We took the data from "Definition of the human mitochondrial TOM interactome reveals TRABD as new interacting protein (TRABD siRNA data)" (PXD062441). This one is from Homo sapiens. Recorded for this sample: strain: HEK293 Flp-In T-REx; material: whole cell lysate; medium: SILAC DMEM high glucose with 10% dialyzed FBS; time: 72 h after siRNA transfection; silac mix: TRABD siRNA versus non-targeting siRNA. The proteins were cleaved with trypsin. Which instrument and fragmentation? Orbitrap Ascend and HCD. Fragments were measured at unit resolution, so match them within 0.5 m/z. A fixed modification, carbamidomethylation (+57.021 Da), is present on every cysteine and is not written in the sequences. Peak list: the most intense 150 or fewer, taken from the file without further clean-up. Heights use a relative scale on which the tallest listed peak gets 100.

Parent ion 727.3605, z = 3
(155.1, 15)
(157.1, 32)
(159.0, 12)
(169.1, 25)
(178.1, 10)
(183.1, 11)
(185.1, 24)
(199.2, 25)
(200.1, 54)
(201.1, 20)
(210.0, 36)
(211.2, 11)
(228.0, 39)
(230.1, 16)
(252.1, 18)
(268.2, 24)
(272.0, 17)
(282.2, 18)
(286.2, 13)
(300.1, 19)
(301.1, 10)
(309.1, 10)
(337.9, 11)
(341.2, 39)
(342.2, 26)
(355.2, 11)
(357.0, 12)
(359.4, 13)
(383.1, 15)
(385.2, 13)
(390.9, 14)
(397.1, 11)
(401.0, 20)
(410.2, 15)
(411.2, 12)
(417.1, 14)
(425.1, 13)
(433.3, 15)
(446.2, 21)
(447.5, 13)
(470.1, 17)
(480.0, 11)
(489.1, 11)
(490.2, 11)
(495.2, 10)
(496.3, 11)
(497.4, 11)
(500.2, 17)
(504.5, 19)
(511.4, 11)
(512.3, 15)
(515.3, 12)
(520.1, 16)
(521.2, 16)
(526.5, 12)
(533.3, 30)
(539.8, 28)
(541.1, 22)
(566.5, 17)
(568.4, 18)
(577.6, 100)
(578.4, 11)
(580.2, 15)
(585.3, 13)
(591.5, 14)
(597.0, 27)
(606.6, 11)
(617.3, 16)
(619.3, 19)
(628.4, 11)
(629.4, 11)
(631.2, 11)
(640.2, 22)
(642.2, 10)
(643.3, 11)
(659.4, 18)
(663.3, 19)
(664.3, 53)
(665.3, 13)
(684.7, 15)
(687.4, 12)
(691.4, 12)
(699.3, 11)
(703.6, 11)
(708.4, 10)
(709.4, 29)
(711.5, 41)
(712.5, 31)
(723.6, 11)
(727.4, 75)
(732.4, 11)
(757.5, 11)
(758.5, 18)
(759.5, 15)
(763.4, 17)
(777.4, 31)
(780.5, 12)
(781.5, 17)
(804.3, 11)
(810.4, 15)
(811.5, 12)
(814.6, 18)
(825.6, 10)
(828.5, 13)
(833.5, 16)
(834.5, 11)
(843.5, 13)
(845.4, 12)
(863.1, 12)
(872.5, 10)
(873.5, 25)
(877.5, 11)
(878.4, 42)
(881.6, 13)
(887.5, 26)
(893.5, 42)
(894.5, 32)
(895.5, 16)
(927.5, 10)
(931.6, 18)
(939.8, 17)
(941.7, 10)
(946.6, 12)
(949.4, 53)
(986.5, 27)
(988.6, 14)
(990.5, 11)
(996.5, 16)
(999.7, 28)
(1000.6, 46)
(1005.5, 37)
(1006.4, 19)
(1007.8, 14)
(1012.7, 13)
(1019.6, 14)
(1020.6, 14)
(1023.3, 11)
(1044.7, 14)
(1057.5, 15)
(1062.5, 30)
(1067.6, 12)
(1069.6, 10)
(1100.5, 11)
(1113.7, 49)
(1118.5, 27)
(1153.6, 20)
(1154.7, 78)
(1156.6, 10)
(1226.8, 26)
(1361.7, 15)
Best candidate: TQGNVFATDAILATLMSCTR[Label:13C(6)15N(4)]
Certainty: firm
Next best: none found
Modified residues: a heavy SILAC label on R20 | Monoisotopic mass: 2179.0641 Da | Precursor mass error: -2.0 ppm | Share of listed intensity explained: 16% | Backbone bonds with an ion: 13 of 19 | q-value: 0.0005 | Taxon: Homo sapiens | Measured neutral mass: 2179.060 Da | Order taken from the database: T1-Q2, G3-V5, F6-T8, D9-A10
Peak assignments: 185.1: y1; 230.1: b2; 268.2: y2-H2O; 286.2: y2; 383.1: b4-H2O; 446.2: y3; 500.2: b5; 533.3: y4; 664.3: y5; 665.3: y5 13C; 777.4: y6; 878.4: y7; 949.4: y8; 1005.5: b10; 1006.4: b10 13C; 1062.5: y9; 1118.5: b11; 1361.7: y12